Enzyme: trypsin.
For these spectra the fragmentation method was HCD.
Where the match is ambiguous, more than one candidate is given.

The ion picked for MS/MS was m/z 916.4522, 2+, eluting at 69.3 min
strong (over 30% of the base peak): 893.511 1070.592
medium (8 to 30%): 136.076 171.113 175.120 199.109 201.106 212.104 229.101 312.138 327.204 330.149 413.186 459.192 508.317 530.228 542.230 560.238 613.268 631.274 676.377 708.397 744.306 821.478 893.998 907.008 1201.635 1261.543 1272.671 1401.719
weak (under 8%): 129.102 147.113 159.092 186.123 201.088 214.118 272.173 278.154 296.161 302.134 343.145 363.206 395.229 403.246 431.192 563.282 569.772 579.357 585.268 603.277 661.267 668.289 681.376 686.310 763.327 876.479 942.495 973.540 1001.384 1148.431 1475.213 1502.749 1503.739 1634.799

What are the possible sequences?
TPMTEAMPPTVLAEICK - secure, 99%

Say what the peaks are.
147.11 = y(1) | 363.21 = y(3) | 563.28 = y(5) | 676.38 = y(6) | 876.48 = y(8) | 973.54 = y(9) | 1070.59 = y(10) | 1201.64 = y(11) | 1272.67 = y(12) | 1401.72 = y(13) | 1502.75 = y(14) | 199.11 = b(2) | 330.15 = b(3) | 431.19 = b(4) | 560.24 = b(5) | 631.27 = b(6) | 129.10 = y(1)-H2O | 312.14 = b(3)-H2O | 413.19 = b(4)-H2O | 542.23 = b(5)-H2O | 613.27 = b(6)-H2O | 744.31 = b(7)-H2O | 171.11 = a(2) | 603.28 = a(6) | 201.09 = internal EA | 201.11 = internal PM-CO | 229.10 = internal PM | 296.16 = internal PPT | 302.13 = internal TEA | 395.23 = internal PPTV | 459.19 = internal PMTE | 508.32 = internal PPTVL | 530.23 = internal PMTEA | 661.27 = internal PMTEAM | 1503.74 = y(14)+i

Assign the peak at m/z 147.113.
The peak at m/z 147.113 belongs to y(1), i.e. the last residue (K), charge 1+.

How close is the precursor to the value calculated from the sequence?
A theoretical m/z of 916.4538 puts the error at -1.7 ppm.